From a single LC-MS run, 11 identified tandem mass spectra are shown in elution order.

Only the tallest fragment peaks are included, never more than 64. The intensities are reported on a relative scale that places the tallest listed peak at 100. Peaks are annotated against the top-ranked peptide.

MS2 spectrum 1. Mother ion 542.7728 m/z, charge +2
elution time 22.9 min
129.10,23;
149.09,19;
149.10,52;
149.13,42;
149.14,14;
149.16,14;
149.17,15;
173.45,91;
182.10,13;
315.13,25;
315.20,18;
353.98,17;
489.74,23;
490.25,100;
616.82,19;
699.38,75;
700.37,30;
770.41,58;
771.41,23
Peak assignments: y3 (315.20), y8 (699.38), y9 (770.41), b3 (315.13), y1-H2O (129.10)
Suggested sequence: ADQAGAAQGPAK
Probability: 90%
Modifications: none
Calculated monoisotopic mass: 1083.5309 Da
Source protein: ATP-dependent RNA helicase CshA (CLOSTASPAR_06366, C0DAR1)
Organism: [Clostridium] asparagiforme

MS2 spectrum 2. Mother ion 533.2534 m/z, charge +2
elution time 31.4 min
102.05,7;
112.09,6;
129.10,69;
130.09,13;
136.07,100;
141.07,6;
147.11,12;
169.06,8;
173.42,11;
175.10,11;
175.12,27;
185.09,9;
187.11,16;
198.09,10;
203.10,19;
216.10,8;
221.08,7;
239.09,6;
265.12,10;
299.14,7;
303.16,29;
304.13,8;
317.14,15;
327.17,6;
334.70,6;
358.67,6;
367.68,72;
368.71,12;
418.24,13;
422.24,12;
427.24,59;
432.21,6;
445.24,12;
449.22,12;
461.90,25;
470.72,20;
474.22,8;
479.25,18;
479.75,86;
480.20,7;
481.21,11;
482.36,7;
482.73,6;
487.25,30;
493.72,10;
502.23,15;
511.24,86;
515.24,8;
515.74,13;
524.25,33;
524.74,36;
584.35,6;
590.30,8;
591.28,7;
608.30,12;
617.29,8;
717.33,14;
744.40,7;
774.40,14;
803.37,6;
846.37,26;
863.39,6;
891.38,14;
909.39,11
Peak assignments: y1 (175.12), y3 (449.22), y4^2+ (303.16), y5^2+ (367.68), y6^2+ (432.21), y7^2+ (482.73), b2 (203.10), b7 (891.38), y5-NH3 (717.33), y5-H2O^2+ (358.67), y6-NH3 (846.37), y7-NH3^2+ (474.22), b2-H2O (185.09), a2 (175.10), a7 (863.39), prec-H2O^2+ (524.25), prec-NH3^2+ (524.74), imm. E (102.05), imm. R-NH3 (112.09)
Suggested sequence: TTEERLC[+58.0055]R
Probability: 90%

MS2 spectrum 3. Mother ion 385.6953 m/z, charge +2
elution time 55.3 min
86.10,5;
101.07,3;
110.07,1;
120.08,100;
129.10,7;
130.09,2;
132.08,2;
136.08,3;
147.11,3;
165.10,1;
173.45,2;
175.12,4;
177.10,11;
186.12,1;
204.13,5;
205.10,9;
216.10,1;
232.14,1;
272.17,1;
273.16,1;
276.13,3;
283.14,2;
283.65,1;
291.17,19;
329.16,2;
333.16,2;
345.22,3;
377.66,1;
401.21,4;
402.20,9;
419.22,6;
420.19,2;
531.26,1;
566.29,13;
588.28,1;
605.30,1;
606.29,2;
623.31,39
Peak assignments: y1 (147.11), y2 (204.13), y3 (291.17), y4 (419.22), y5 (566.29), y5^2+ (283.65), y6 (623.31), b2 (205.10), y1-H2O (129.10), y1-NH3 (130.09), y2-H2O (186.12), y3-H2O (273.16), y4-H2O (401.21), y4-NH3 (402.20), y6-H2O (605.30), y6-NH3 (606.29), a2 (177.10), internal-QS (216.10), internal-FQ (276.13), internal-GFQ (333.16), internal-GFQS (420.19), imm. Q (101.07), imm. F (120.08)
Suggested sequence: FGFQSGK
Probability: 99%
Modifications: none
Calculated monoisotopic mass: 769.3759 Da

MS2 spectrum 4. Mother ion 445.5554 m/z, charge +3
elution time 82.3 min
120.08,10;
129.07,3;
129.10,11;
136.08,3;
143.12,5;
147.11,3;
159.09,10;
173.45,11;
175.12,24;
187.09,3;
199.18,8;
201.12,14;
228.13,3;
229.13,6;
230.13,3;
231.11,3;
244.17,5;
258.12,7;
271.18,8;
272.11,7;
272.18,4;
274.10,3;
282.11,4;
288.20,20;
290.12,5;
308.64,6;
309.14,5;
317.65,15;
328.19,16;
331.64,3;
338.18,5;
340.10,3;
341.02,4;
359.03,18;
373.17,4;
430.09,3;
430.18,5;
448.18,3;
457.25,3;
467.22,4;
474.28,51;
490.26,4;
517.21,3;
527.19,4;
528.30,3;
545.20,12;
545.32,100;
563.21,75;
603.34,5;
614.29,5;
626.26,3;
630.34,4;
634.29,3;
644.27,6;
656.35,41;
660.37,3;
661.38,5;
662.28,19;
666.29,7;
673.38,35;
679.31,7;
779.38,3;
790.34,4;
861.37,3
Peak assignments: y1 (175.12), y2 (288.20), y3 (474.28), y4 (545.32), y5 (673.38), b2 (290.12), b4 (448.18), b5 (563.21), b5^2+ (282.11), b6 (662.28), b6^2+ (331.64), b7 (790.34), b8 (861.37), y2-NH3 (271.18), y3-NH3 (457.25), y3-NH3^2+ (229.13), y4-NH3 (528.30), y5-NH3 (656.35), b2-H2O (272.11), b5-H2O (545.20), b6-H2O (644.27), a6 (634.29), internal-VQ (228.13), internal-AW-CO (230.13), internal-AW (258.12), internal-GTD (274.10), internal-GTDV (373.17), imm. W (159.09)
Suggested sequence: C[+58.0055]KGTDVQAWIR
Probability: 90%
Source protein: Lysozyme C (LYZ, P00698)
Organism: Gallus gallus

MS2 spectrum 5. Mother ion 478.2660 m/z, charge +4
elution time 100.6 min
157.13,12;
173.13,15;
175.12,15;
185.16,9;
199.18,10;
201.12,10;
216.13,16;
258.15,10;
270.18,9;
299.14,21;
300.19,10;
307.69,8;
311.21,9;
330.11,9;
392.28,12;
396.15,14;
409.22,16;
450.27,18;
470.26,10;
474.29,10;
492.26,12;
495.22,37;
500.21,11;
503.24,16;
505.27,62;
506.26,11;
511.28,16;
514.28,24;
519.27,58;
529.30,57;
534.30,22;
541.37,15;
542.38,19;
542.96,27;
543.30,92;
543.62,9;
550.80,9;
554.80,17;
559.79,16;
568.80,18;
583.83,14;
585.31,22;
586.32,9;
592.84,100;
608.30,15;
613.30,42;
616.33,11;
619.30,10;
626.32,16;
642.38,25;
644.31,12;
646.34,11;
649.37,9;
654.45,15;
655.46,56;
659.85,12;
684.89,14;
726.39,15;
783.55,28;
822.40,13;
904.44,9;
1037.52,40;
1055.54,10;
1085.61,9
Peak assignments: y7^2+ (450.27), y9 (1085.61), y9^2+ (543.30), y10^2+ (592.84), y11^2+ (649.37), y12^2+ (684.89), y14^3+ (542.96), b6 (613.30), b7 (726.39), y2-H2O (258.15), y9-H2O^2+ (534.30), y10-H2O^2+ (583.83), a6 (585.31), internal-IVG (270.18), internal-PC[+58.0055]A (330.11)
Suggested sequence: LGLPC[+58.0055]AIVGEIRPKEEK
Probability: 90%
Source protein: Selenide, water dikinase (selD, A0ABV1DDZ9)
Organism: Enterocloster hominis

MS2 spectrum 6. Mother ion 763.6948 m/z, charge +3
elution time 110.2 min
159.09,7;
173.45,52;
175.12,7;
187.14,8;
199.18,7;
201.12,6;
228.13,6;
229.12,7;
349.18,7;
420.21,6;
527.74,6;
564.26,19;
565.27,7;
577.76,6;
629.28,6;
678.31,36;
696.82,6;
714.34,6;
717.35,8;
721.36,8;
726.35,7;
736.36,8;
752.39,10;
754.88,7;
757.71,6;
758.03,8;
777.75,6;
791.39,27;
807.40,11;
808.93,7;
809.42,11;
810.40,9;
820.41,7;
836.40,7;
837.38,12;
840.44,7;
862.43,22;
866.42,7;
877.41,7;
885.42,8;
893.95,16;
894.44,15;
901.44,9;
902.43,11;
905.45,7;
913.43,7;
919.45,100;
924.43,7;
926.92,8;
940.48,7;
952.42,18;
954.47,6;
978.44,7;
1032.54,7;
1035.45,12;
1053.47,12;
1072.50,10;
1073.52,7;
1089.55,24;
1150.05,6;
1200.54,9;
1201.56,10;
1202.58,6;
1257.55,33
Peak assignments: y3 (349.18), y4 (420.21), y6 (564.26), y7 (678.31), y8 (791.39), y9 (862.43), y10 (919.45), y11 (1032.54), y12 (1089.55), b7 (837.38), b8 (952.42), b9 (1053.47), b10 (1200.54), b11 (1257.55), b11^2+ (629.28), y10-H2O (901.44), y10-NH3 (902.43), b9-H2O (1035.45), b18-NH3^2+ (926.92), prec-NH3^3+ (758.03), internal-LD-CO (201.12), internal-LN (228.13), internal-LD (229.12), b10 13C (1201.56)
Suggested sequence: AAC[+58.0055]KEYLDTFGIGALNGSASDK
Probability: 90%
Source protein: Pyruvate:ferredoxin oxidoreductase (nifJ, A0A3E2VL12)
Organism: Enterocloster citroniae

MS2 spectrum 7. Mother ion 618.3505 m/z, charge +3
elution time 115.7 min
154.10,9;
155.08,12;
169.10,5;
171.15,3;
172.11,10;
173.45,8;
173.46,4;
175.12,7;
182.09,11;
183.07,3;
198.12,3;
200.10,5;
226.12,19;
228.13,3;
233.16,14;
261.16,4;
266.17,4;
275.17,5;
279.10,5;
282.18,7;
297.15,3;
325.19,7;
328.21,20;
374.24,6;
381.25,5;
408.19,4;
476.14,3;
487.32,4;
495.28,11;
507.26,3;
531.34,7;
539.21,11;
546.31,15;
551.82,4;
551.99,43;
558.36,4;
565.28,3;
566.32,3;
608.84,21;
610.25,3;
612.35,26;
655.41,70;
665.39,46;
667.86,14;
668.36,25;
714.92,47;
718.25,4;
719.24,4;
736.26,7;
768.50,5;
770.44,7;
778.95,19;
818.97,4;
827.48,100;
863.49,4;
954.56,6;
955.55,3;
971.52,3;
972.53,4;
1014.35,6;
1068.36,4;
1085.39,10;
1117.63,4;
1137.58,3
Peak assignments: y1 (175.12), y4 (531.34), y4^2+ (266.17), y8^2+ (495.28), y9^2+ (551.82), y10^2+ (608.84), y11^2+ (665.39), y12^2+ (714.92), y13^2+ (778.95), y14^2+ (827.48), y14^3+ (551.99), b2 (200.10), b3 (297.15), y8-NH3 (972.53), y13-NH3^2+ (770.44), y14-NH3^2+ (818.97), b2-H2O (182.09), b2-NH3 (183.07), b4-NH3 (408.19), b5-NH3 (507.26), a2 (172.11), prec-H2O^3+ (612.35), internal-AP (169.10), internal-PQ-CO (198.12), internal-PQ (226.12), internal-QV (228.13), internal-PQV (325.19)
Suggested sequence: QAPQVLNLPFVDSIRR
Probability: 99%
Modifications: none
Calculated monoisotopic mass: 1852.0319 Da
Source protein: Phosphoribosylaminoimidazolecarboxamide formyltransferase (WMQ36_25980, A0ABV1DDF9)
Organism: Enterocloster hominis

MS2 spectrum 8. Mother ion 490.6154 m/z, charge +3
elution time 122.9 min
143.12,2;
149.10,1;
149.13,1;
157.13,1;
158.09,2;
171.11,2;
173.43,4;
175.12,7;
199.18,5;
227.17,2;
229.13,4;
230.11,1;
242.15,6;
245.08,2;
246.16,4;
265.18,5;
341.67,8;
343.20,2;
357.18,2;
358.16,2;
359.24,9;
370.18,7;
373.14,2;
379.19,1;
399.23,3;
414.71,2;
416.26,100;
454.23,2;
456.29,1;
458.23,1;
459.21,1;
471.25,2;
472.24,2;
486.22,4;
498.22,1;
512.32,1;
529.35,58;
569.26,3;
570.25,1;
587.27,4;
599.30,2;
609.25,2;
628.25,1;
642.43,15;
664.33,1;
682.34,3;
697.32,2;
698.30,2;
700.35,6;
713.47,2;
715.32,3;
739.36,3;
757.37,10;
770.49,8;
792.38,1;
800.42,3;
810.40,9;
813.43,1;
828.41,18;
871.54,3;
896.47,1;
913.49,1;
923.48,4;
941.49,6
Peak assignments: y1 (175.12), y2 (246.16), y3 (359.24), y4 (416.26), y5 (529.35), y5^2+ (265.18), y6 (642.43), y7 (713.47), y8 (770.49), y9 (871.54), b2 (242.15), b3 (357.18), b4 (486.22), b5 (599.30), b6 (700.35), b7 (757.37), b8 (828.41), b9 (941.49), y1-NH3 (158.09), y2-NH3 (229.13), y4-NH3 (399.23), y5-NH3 (512.32), b6-H2O (682.34), b7-H2O (739.36), b8-H2O (810.40), b9-H2O (923.48), a8 (800.42), internal-IG-CO (143.12), internal-IG (171.11), internal-LI-CO (199.18), internal-LI (227.17), internal-TGA (230.11), internal-DE (245.08), internal-LTGA (343.20), internal-DEL (358.16), internal-QDE (373.14), internal-DELT (459.21)
Suggested sequence: LQDELTGALIGLAR
Probability: 99%
Modifications: none
Calculated monoisotopic mass: 1468.8249 Da
Source protein: Hydroxylamine reductase (hcp, A0ABV1DCL7)
Organism: Enterocloster hominis

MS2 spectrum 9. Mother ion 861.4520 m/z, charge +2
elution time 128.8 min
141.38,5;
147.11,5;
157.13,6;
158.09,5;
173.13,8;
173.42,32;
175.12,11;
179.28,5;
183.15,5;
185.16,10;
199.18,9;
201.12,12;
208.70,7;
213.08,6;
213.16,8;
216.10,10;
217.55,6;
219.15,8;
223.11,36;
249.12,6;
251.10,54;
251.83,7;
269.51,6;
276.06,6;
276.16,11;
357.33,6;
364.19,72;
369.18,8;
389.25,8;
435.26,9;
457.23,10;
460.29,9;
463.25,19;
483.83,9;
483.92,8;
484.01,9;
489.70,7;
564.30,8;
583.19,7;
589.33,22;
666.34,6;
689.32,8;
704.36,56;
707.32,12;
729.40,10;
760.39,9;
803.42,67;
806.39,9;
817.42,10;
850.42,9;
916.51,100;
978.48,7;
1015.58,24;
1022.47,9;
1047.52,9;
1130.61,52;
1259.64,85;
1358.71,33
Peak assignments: y1 (175.12), y2 (276.16), y3 (389.25), y4 (460.29), y5 (589.33), y6 (704.36), y7 (803.42), y8 (916.51), y9 (1015.58), y10 (1130.61), y11 (1259.64), y12 (1358.71), b2 (251.10), b3 (364.19), b4 (463.25), b6 (707.32), b7 (806.39), y1-NH3 (158.09), b6-H2O (689.32), a2 (223.11), a4 (435.26), internal-LV-CO (185.16), internal-LV (213.16), internal-LVED (457.23)
Suggested sequence: SYLVEDVLVDEAITR
Probability: 99%
Modifications: none
Calculated monoisotopic mass: 1720.8883 Da
Source protein: FeoA domain protein (CLOSTASPAR_05714, C0D8W5)
Organism: [Clostridium] asparagiforme

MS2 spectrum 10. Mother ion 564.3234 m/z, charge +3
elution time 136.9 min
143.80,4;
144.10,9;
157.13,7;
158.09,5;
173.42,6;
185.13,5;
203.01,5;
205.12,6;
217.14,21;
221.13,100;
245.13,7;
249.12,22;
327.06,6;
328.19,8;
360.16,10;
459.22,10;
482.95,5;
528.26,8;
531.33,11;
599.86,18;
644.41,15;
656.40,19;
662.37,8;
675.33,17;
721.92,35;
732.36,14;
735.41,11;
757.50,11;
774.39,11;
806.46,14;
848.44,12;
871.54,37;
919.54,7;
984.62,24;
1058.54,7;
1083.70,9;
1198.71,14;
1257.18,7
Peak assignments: y5 (531.33), y6 (644.41), y7 (757.50), y8 (871.54), y9 (984.62), y10 (1083.70), y11 (1198.71), y11^2+ (599.86), y12^2+ (656.40), y13^2+ (721.92), b2 (249.12), a2 (221.13), internal-MI-CO (217.14), internal-MI (245.13), internal-IDV (328.19), internal-MID (360.16), internal-MIDV (459.22)
Suggested sequence: TFMIDVINLIQAGKK
Probability: 99%
Modifications: none
Calculated monoisotopic mass: 1689.9488 Da
Source protein: 4Fe-4S binding domain protein (CLOSTASPAR_04943, C0D6P5)
Organism: [Clostridium] asparagiforme

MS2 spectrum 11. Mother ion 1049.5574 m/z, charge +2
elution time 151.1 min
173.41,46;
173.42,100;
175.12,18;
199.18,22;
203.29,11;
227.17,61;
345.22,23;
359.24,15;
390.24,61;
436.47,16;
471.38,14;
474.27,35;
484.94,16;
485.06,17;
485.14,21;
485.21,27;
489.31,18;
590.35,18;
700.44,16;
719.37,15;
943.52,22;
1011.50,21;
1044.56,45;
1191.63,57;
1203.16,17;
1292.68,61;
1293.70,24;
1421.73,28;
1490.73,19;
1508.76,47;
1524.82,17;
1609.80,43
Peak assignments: y1 (175.12), y3 (359.24), y4 (474.27), y6 (700.44), y8 (943.52), y9 (1044.56), y10 (1191.63), y11 (1292.68), y12 (1421.73), y13 (1508.76), y14 (1609.80), b2 (227.17), b3 (390.24), b4 (489.31), b5 (590.35), y13-H2O (1490.73), a2 (199.18)
Suggested sequence: ILYVTSETFTNELIDAIR
Probability: 99%
Modifications: none
Calculated monoisotopic mass: 2097.0994 Da

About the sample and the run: The sample: material: cell lysate; treatment: vehicle (DMSO); time: 4 h. The sample was digested using trypsin. The mass spectrometer was Orbitrap Fusion.